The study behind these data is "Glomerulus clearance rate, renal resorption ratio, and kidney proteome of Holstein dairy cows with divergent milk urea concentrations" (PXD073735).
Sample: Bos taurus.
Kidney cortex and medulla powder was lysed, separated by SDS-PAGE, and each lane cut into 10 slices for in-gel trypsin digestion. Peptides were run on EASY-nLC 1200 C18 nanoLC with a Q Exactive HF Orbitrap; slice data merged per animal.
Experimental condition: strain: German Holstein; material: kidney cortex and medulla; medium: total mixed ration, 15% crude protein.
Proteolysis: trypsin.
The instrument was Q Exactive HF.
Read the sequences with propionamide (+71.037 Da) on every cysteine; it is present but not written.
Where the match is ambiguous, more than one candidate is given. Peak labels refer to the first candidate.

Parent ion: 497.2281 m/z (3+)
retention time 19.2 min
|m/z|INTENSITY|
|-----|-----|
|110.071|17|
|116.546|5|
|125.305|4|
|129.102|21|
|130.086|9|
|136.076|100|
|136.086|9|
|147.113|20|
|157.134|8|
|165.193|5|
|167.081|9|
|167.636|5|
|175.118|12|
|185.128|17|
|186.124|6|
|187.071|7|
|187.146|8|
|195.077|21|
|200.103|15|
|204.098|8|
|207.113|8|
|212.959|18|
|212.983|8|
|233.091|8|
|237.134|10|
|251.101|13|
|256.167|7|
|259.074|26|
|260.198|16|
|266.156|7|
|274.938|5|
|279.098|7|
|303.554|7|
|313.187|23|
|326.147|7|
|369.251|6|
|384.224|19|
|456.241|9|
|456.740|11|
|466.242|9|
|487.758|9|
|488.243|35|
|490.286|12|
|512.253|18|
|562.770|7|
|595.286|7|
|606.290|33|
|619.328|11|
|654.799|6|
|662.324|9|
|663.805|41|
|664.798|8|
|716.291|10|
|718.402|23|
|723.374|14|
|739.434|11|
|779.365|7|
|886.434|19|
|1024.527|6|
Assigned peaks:
175.118	y1 +R
466.242	y3 +TW(+3.99)
595.286	y4 +E
723.374	y5 +K
886.434	y6 +Y
512.253	y7 2+ +H
562.770	y8 2+ +T
606.290	y9 2+ +S
663.805	y10 2+ +D
279.098	b2 +YD
654.799	y10-H2O 2+
251.101	a2
326.147	internal-STH
110.071	H immonium
136.076	Y immonium
Interpretation: YDSTHYKETW(+3.99)R (prob. 0.90)
Modifications: oxidation to kynurenine on W10
Elemental formula: C66H92N18O22
Theoretical neutral mass: 1488.6634 Da
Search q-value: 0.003
Measured neutral mass: 1488.662 Da
Order taken from the database: T9-W10